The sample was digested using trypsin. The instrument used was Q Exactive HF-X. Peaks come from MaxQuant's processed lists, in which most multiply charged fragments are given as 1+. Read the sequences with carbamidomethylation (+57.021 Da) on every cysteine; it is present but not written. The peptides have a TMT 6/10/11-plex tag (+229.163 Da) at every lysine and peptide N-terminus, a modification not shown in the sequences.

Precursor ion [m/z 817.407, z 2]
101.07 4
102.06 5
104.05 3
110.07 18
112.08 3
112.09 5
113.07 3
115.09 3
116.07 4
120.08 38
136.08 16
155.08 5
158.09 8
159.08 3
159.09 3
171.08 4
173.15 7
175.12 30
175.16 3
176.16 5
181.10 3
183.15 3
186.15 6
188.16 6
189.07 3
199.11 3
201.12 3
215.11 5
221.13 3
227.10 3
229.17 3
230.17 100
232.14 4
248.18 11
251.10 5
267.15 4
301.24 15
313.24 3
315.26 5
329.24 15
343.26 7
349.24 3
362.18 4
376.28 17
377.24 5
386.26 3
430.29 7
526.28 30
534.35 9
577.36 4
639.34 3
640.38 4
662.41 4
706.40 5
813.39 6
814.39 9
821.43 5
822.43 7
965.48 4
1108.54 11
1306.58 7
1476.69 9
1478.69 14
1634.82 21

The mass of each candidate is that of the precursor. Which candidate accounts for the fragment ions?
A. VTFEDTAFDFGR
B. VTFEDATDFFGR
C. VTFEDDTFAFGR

Final answer: B, VTFEDATDFFGR. The b and y ions that match come to 8 for A, 10 for B and 8 for C.

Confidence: 99%
Peaks accounted for: 102.06 (imm(E)) | 112.09 (imm(R-NH3)) | 120.08 (imm(F)) | 158.09 (y1-NH3) | 175.12 (y1) | 215.11 (y2-NH3) | 230.17 (tag ion) | 232.14 (y2) | 301.24 (a1) | 329.24 (b1) | 362.18 (y3-NH3) | 430.29 (b2) | 526.28 (y4) | 577.36 (b3) | 706.40 (b4) | 813.39 (y7) | 821.43 (b5) | 1108.54 (b8)